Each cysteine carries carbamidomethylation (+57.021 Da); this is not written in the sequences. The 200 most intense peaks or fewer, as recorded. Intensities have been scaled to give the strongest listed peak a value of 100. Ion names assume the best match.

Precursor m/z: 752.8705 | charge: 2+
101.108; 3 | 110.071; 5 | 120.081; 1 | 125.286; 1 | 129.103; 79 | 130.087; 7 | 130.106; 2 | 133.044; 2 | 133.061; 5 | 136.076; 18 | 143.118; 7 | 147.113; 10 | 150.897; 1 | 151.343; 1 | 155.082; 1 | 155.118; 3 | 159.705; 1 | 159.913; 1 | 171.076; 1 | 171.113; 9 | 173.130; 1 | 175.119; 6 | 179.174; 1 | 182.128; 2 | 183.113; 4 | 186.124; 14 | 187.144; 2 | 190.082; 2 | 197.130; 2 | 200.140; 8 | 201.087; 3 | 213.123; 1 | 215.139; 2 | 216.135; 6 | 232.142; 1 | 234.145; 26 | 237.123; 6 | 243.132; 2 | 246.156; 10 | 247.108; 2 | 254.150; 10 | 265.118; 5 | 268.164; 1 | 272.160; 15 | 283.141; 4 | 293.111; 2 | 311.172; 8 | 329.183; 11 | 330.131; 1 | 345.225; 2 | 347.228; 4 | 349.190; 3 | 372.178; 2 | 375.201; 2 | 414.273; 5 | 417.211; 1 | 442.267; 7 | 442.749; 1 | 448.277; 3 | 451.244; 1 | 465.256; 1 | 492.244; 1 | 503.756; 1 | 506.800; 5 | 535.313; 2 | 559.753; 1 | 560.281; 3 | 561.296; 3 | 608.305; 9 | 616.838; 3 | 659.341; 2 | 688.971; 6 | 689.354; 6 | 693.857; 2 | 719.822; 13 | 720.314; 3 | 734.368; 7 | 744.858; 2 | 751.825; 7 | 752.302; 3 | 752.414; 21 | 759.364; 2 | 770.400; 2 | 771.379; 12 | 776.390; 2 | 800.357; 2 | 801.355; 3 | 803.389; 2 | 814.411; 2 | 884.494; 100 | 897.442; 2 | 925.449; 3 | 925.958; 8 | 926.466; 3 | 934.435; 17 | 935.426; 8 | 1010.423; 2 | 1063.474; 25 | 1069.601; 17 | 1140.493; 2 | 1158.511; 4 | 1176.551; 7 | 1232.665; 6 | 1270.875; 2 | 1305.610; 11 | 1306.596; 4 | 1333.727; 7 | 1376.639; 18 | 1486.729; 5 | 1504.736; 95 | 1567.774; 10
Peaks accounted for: 101.108: a1+, 129.103: y1-H2O+, 130.087: y1-NH3+, 130.106: y1-H2O+ isotope, 133.044: immonium C(cam), 136.076: immonium Y, 147.113: y1+, 182.128: b2-H2O+, 183.113: b2-NH3+, 200.140: b2+, 216.135: y2-H2O+, 234.145: y2+, 311.172: b3-H2O+, 329.183: b3+, 347.228: y3+, 372.178: internal EIE, 414.273: a4+, 442.267: b4+, 448.277: y4+, 608.305: y5+, 734.368: b6+, 771.379: y6+, 897.442: b7+, 934.435: y7+, 1063.474: y8+, 1140.493: b9-H2O+, 1158.511: b9+, 1176.551: y9+, 1305.610: y10+, 1376.639: y11+, 1504.736: parent+
Top candidate: KAEIEYYCTLSK (confidence 99%)
PTMs: only the fixed ones; Precursor mass error: -1.0 ppm; Matched intensity: 50%; Bonds covered: 11 of 11; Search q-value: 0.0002; Protein's organism: Trypanosoma brucei; Order not shown by the fragments: none

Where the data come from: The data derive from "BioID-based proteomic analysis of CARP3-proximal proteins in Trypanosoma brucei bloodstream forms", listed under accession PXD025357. The sample originates from Trypanosoma brucei. Experimental condition: material: cells; time: bloodstream form. Protein cleavage by trypsin. The mass spectrometer was Q Exactive. Where isotope peaks gave a fragment's charge, it was converted to its singly charged m/z.